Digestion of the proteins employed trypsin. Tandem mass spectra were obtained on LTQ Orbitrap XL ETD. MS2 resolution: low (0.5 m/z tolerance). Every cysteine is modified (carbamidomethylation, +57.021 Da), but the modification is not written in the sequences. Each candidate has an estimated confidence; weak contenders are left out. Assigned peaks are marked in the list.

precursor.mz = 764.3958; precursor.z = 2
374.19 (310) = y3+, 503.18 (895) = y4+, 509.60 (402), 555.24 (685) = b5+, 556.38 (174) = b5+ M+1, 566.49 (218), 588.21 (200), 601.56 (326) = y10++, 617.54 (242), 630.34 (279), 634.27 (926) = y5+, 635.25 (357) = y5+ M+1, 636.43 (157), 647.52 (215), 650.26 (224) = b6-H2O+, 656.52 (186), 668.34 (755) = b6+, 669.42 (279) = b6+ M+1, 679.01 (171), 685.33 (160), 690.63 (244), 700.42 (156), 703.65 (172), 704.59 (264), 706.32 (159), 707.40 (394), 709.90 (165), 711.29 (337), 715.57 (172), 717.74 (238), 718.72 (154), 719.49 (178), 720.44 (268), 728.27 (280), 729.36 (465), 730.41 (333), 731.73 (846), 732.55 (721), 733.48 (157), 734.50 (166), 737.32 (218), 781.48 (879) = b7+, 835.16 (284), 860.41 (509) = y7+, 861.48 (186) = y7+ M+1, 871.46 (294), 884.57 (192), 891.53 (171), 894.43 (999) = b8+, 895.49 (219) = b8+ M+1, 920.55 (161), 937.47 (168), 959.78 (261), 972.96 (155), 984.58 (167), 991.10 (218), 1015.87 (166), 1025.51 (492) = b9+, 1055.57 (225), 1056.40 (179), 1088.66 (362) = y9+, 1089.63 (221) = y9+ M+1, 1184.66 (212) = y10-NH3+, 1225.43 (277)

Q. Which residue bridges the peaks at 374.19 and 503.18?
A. The separation is 128.99, consistent with glutamate (E) at residue mass 129.04.

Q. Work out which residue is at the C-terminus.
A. Arginine [R].

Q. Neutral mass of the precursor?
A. Subtract 1.00728 from the m/z and multiply the result by 2: 1526.777 Da.

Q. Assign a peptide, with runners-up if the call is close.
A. (-17.03)-QQSIDLILMEAQR
Confidence: very strong, 99%

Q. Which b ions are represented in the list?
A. b5, b6, b7, b8 and b9.